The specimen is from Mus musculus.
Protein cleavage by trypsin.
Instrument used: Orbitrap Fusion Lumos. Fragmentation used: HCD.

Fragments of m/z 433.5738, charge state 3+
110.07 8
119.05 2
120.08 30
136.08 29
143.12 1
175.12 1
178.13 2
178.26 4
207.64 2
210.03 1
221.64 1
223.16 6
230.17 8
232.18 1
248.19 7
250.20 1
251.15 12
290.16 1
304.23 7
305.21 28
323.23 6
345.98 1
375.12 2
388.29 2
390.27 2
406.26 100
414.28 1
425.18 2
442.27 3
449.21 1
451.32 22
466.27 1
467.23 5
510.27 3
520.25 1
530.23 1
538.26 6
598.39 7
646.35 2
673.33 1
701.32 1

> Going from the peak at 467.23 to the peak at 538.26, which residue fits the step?
Between the peaks lies a gap of 71.03, matching alanine (A), for which the residue mass is 71.04.

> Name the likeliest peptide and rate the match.
HLTDAYFK[+304.2071] [99%]

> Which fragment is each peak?
110.07 immonium H, 120.08 immonium F, 136.08 immonium Y, 223.16 a2, 251.15 b2, 305.21 intact tag, 449.21 b4-H2O, 451.32 y1, 467.23 b4, 510.27 a5, 520.25 b5-H2O, 538.26 b5, 598.39 y2, 673.33 a6, 701.32 b6

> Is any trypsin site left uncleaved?
Count: 0.